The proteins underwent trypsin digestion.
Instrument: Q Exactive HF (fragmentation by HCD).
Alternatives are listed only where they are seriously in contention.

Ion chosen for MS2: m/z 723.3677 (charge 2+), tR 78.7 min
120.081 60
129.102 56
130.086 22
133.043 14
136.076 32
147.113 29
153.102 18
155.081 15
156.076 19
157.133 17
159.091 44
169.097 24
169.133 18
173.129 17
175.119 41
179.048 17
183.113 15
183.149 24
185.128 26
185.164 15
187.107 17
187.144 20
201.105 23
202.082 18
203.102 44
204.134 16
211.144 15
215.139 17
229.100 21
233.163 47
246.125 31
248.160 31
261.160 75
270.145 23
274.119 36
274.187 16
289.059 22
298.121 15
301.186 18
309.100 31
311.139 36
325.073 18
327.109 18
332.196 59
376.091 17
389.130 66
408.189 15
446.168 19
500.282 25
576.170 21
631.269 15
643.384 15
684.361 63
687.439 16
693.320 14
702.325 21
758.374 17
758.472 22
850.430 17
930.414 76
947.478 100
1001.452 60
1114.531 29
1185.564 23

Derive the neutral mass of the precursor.
Using (m/z − 1.00728) × 2, the mass is 1444.721 Da.

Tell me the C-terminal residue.
Arginine [R].

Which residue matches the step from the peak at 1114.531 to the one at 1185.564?
Spacing 71.033 -> alanine (A), residue mass 71.037.

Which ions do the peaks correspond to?
immonium F 120.081 | y1 175.119 | a2 233.163 | b2 261.160 | y2 274.187 | b3 332.196 | y4 500.282 | y6 758.374 | y8 930.414 | y9 1001.452 | y10 1114.531 | y11 1185.564

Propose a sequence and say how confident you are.
LFALAGDEEPEVR, confident

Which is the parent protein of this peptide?
Transportin-1 (TNPO1, Q92973), residues 228 to 240.